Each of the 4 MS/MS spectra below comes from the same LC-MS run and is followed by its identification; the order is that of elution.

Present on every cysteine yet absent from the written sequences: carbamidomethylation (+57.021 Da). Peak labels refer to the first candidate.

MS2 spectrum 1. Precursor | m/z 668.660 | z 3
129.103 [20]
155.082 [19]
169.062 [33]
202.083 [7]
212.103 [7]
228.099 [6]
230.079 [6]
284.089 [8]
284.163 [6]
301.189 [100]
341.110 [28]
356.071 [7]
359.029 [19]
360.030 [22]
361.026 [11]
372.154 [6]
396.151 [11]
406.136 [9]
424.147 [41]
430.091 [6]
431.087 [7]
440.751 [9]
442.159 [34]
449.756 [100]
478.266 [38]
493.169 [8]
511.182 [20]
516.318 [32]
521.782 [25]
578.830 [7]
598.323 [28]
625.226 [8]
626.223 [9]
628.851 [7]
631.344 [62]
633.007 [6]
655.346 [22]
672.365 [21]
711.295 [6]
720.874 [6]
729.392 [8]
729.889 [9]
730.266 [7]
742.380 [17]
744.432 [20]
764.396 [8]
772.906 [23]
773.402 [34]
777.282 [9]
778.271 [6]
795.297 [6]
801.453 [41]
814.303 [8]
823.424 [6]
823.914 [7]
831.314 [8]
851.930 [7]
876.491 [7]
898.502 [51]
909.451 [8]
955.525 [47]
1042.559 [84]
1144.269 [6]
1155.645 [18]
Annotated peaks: 129.103 = y1-H2O+, 155.082 = internal GP, 169.062 = b2-H2O+, 202.083 = internal SN, 212.103 = internal GPG, 230.079 = internal GN(+0.98)G, 284.089 = b3-H2O+, 284.163 = y3-NH3+, 301.189 = y3+, 341.110 = b4-H2O+, 440.751 = y9-H2O++, 442.159 = b5-H2O+, 449.756 = y9++, 478.266 = y10++, 516.318 = y5+, 521.782 = y11++, 598.323 = internal PGLDSK, 628.851 = y13++, 631.344 = y6+, 672.365 = y14++, 720.874 = y15-NH3++, 729.392 = y15++, 729.889 = y15++ isotope, 730.266 = b8-H2O+, 744.432 = y7+, 764.396 = y16-NH3++, 772.906 = y16++, 773.402 = y16++ isotope, 801.453 = y8+, 823.424 = y17++, 831.314 = b9-H2O+, 851.930 = y18++, 898.502 = y9+, 909.451 = y19++, 955.525 = y10+, 1042.559 = y11+, 1155.645 = y12+
Sequence: EGN(+0.98)GTSNSTLSGPGLDSKPGK
Confidence in the match: confident
Other candidates: none in contention
Protein: Mediator of RNA polymerase II transcription subunit 1 (MED1, Q15648)

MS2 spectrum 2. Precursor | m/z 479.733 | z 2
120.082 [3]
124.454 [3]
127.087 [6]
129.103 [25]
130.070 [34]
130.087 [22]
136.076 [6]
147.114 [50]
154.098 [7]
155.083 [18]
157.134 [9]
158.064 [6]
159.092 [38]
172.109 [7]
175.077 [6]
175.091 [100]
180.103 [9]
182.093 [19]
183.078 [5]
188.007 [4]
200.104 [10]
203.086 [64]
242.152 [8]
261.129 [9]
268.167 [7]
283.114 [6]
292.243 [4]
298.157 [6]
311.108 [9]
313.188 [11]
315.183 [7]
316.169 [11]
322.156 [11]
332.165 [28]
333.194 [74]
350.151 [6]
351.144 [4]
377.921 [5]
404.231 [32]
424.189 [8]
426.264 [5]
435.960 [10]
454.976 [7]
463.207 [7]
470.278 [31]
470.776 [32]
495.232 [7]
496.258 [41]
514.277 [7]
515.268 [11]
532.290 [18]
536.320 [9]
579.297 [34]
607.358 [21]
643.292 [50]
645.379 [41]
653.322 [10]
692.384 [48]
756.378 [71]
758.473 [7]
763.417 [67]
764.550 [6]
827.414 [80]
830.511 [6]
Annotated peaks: 129.103 = y1-H2O+, 130.087 = y1-NH3+, 136.076 = immonium Y, 147.114 = y1+, 159.092 = immonium W, 175.091 = a2+, 203.086 = b2+, 261.129 = internal IM(+15.99), 283.114 = internal M(+15.99)Y-CO, 298.157 = b3-H2O+, 311.108 = internal M(+15.99)Y, 315.183 = y2-H2O+, 316.169 = b3+, 322.156 = internal YW-CO, 332.165 = internal AIM(+15.99), 333.194 = y2+, 350.151 = internal YW, 424.189 = internal IM(+15.99)Y, 463.207 = b4+, 495.232 = internal AIM(+15.99)Y, 496.258 = y3+, 579.297 = y4-CH4SO+, 643.292 = y4+, 692.384 = y5-CH4SO+, 756.378 = y5+, 763.417 = y6-CH4SO+, 827.414 = y6+
Sequence: MAIM(+15.99)YWK
Confidence in the match: confident
Other candidates: none in contention
Protein: Mediator of RNA polymerase II transcription subunit 1 (MED1, Q15648)

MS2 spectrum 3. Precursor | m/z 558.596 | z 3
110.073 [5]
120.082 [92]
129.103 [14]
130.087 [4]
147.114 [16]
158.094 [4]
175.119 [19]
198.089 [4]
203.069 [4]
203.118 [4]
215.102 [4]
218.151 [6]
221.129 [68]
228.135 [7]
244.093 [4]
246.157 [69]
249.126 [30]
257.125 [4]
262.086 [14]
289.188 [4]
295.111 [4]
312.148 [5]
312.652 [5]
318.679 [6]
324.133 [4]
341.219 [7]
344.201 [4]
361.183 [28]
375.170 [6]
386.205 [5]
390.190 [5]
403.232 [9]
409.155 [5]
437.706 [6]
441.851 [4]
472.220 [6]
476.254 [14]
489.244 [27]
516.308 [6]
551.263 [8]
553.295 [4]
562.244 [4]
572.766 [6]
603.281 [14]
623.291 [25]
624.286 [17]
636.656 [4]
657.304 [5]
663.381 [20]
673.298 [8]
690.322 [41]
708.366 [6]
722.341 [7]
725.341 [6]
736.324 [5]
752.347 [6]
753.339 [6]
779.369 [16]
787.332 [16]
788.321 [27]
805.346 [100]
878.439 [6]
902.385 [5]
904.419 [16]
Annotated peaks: 120.082 = immonium F, 158.094 = y1-NH3+, 175.119 = y1+, 203.069 = internal DS, 215.102 = internal VD, 221.129 = a2+, 228.135 = internal LN, 244.093 = internal QD, 246.157 = y2+, 249.126 = b2+, 262.086 = internal NM(+15.99), 295.111 = internal M(+15.99)F, 344.201 = b3-H2O+, 361.183 = y3+, 375.170 = internal LNM(+15.99), 409.155 = internal NM(+15.99)F, 472.220 = y4-NH3+, 476.254 = b4+, 489.244 = y4+, 603.281 = y5+, 623.291 = b5+, 673.298 = y6-NH3+, 690.322 = y6+, 752.347 = b6-H2O+, 753.339 = b6-NH3+, 787.332 = y7-H2O+, 788.321 = y7-NH3+, 805.346 = y7+, 904.419 = y8+
Sequence: TFLNM(+15.99)FVDSNQDAR
Confidence in the match: confident
Other candidates: none in contention
Protein: Mediator of RNA polymerase II transcription subunit 14 (MED14, O60244)

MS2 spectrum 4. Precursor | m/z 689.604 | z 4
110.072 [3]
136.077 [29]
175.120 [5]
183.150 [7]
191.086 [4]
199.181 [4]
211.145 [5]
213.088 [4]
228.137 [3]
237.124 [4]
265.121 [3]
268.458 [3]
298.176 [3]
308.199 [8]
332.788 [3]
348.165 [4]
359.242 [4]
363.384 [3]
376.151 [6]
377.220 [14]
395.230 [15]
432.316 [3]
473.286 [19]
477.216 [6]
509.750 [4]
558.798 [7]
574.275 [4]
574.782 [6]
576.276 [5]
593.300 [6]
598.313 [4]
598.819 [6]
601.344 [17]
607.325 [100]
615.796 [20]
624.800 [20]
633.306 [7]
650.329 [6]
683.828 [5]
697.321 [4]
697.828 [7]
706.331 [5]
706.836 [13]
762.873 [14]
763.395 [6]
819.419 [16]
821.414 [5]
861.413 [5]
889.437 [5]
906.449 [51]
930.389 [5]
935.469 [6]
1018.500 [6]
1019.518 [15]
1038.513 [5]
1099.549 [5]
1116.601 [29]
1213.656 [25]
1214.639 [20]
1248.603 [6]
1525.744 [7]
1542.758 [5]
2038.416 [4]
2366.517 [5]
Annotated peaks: 110.072 = immonium H, 136.077 = immonium Y, 175.120 = y1+, 183.150 = internal LP-CO, 211.145 = internal LP, 228.137 = b2+, 237.124 = internal TY-CO, 265.121 = internal TY, 298.176 = internal PLS, 308.199 = internal LPP, 348.165 = b3-NH3+, 359.242 = y3+, 395.230 = internal PPLS, 473.286 = y4+, 477.216 = b4-NH3+, 509.750 = b10-H2O++, 558.798 = y10++, 574.275 = b11-H2O++, 576.276 = b5-NH3+, 593.300 = b5+, 598.313 = y11-H2O++, 598.819 = y11-NH3++, 601.344 = y5+, 607.325 = y11++, 624.800 = b12-H2O++, 633.306 = b6-NH3+, 650.329 = b6+, 706.331 = b13-H2O++, 762.873 = b14-H2O++, 819.419 = y7+, 861.413 = b8-NH3+, 906.449 = y8+, 935.469 = b9+, 1018.500 = b10-H2O+, 1099.549 = y10-NH3+, 1116.601 = y10+, 1213.656 = y11+, 1248.603 = b12-H2O+, 1542.758 = b14+
Sequence: QVHEVGLDGTETYLPPLSMSQNLAR
Confidence in the match: confident
Other candidates: none in contention
Protein: Mediator of RNA polymerase II transcription subunit 17 (MED17, Q9NVC6)

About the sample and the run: Sample: Homo sapiens. The digest was prepared with trypsin. Fragmentation was done with HCD.